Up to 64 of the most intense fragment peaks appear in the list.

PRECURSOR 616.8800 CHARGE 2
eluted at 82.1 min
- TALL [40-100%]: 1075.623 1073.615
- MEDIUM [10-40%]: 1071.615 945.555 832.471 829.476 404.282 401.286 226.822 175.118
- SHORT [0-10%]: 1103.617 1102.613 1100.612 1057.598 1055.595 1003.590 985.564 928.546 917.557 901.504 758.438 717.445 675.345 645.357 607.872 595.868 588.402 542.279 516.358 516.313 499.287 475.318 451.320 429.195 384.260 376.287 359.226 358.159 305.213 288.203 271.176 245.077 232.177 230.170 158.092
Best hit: [TMTpro]-VAIEDLLR - firm, 99%
Chemical formula: C49[13C]7H98N12[15N]2O16 | Monoisotopic mass: 1231.7461 Da | Precursor error: -0.5 ppm | Matched intensity: 43% | Bonds covered: 7 of 7 | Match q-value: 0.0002 | Source protein: Adventurous gliding motility protein U (Bd2374, Q6MKL4) | Location: 605-612 | Species: Bdellovibrio bacteriovorus | Precursor neutral mass: 1231.745 Da | Stretches of unproven order: none
Fragment ions:
y1: 175.118
y2: 288.203
y3: 401.286
y4: 516.313
y5: 645.357
y6: 758.438
y7: 829.476
b1: 404.282
b2: 475.318
b3: 588.402
b4: 717.445
b5: 832.471
b6: 945.555
y1-NH3: 158.092
y2-NH3: 271.176
y3-NH3: 384.260
y4-NH3: 499.287
a1: 376.287
a6: 917.557
p-H2O²⁺: 607.872
int(ED): 245.077
int(IED): 358.159
int(AIED): 429.195
intact tag: 305.213

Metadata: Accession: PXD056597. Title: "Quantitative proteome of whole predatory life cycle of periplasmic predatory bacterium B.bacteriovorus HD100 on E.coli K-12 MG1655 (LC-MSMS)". The sample is from Bdellovibrio bacteriovorus HD100. Conditions of this sample: strain: HD100 and K-12 MG1655; material: cell pellet; genotype: wild type; medium: Ca/HEPES buffer. Proteolytic enzyme: trypsin. Note that the instrument was Orbitrap Fusion Lumos.